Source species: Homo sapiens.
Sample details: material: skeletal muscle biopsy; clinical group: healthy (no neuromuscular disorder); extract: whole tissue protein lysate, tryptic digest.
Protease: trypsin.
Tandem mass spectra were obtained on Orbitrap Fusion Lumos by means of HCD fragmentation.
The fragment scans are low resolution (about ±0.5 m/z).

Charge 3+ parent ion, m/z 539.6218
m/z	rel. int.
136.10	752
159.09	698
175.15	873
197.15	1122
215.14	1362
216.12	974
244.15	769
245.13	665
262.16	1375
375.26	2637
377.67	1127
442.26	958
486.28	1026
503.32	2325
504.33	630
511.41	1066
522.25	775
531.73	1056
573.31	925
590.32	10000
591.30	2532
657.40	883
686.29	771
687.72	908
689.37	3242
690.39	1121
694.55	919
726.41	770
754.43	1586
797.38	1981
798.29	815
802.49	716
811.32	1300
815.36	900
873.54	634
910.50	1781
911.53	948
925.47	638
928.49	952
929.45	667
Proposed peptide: Q(deam)LDEKEALVSQLSR
How sure: 95%
Modified residues: deamidation on Q1
Elemental formula: C68H117N19O26
Mass error: +1.1 ppm
Backbone bonds with an ion: 10 of 13
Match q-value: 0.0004
Protein match: Myosin-2 (MYH2, Q9UKX2)
Order taken from the database: Q1-L2, D3-E4, K5-E6
Peak identities:
- 590.32: y5
- 689.37: y6
- 375.26: y3
- 591.30: y5 isotope
- 503.32: y4
- 797.38: b7-H2O
- 910.50: b8-H2O
- 262.16: y2
- 215.14: a2
- 377.67: y10+++
- 690.39: y6 isotope
- 486.28: y4-NH3
- 928.49: b8
- 911.53: b8-H2O isotope
- 573.31: y5-NH3
- 687.72: y12++
- 815.36: b7
- 175.15: y1
- 798.29: b7-H2O isotope
- 726.41: b6-H2O
- 802.49: y7
- 929.45: b8 isotope
- 873.54: y8
- 504.33: y4 isotope